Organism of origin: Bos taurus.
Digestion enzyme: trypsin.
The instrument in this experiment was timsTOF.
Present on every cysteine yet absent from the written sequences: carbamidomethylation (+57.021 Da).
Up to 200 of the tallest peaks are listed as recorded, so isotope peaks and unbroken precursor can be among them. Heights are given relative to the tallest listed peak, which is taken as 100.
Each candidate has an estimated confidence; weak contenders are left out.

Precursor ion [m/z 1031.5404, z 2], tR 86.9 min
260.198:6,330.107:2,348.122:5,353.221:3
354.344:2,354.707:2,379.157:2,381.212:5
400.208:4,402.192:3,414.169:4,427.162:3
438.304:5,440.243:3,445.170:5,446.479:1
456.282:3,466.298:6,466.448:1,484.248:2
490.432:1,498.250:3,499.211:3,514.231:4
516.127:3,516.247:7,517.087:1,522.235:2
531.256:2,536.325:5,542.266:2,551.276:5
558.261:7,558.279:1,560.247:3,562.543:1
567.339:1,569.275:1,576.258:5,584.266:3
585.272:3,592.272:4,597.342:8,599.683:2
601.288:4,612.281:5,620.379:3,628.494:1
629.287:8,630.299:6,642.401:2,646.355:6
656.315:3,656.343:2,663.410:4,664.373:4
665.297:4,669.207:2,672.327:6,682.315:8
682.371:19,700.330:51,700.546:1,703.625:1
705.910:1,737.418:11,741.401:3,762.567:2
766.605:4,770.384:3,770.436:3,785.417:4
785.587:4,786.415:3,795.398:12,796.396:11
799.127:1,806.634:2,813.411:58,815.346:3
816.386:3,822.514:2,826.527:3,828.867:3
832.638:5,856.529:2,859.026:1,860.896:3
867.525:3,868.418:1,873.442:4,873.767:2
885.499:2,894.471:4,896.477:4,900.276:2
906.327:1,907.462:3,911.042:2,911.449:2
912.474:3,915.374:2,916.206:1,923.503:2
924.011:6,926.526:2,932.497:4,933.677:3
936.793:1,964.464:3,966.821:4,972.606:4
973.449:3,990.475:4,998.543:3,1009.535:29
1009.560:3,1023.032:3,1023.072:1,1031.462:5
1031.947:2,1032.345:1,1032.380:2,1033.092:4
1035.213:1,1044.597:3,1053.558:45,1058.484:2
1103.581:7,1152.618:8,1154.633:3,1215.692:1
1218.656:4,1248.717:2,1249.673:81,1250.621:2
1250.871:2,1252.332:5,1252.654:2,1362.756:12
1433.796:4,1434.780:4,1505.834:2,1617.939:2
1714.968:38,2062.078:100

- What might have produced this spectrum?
  SEMPLAALPVPGEEGNPLLK (almost certain)

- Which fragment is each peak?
  260.198	y2
330.107	b3-H2O
348.122	b3
427.162	b4-H2O
445.170	b4
466.298	internal PLAAL
558.261	b5
567.339	y5-NH3
629.287	b6
682.315	b7-H2O
700.330	b7
770.436	y7
785.417	a8
786.415	a8 M+1
795.398	b8-H2O
796.396	b8-H2O M+1
813.411	b8
923.503	y18 2+
1009.535	b10
1023.032	precursor-NH3 2+
1053.558	y10
1152.618	y11
1249.673	y12
1362.756	y13
1433.796	y14
1617.939	y16
1714.968	y17
2062.078	precursor

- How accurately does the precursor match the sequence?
  The theoretical m/z is 1031.5481, which gives an error of -7.5 ppm.

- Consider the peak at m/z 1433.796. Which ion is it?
  Identity of m/z 1433.796: y14 - the last 14 residues (ALPVPGEEGNPLLK), charge 1+.